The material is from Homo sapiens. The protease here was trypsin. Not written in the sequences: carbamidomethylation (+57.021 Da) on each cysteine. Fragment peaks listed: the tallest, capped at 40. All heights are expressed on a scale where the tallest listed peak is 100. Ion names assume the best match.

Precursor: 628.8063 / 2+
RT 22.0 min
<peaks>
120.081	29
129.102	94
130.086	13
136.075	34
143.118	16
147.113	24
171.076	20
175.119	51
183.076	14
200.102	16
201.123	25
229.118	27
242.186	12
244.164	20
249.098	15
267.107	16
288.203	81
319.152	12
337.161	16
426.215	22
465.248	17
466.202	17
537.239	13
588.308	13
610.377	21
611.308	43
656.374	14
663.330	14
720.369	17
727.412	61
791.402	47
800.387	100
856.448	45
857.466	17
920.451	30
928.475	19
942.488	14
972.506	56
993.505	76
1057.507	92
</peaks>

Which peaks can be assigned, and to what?
175.119 = y1 +R, 288.203 = y2 +L, 720.369 = y6, 791.402 = y7 +A, 920.451 = y8 +E, 1057.507 = y9 +H, 200.102 = b2 +AQ, 337.161 = b3 +H, 466.202 = b4 +E, 537.239 = b5 +A, 656.374 = y6-CH4SO, 727.412 = y7-CH4SO, 856.448 = y8-CH4SO, 993.505 = y9-CH4SO, 183.076 = b2-NH3, 319.152 = b3-H2O

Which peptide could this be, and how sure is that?
AQHEAGLM[Oxidation]DLR
Confidence in the match: 0.99
Not ruled out: none in contention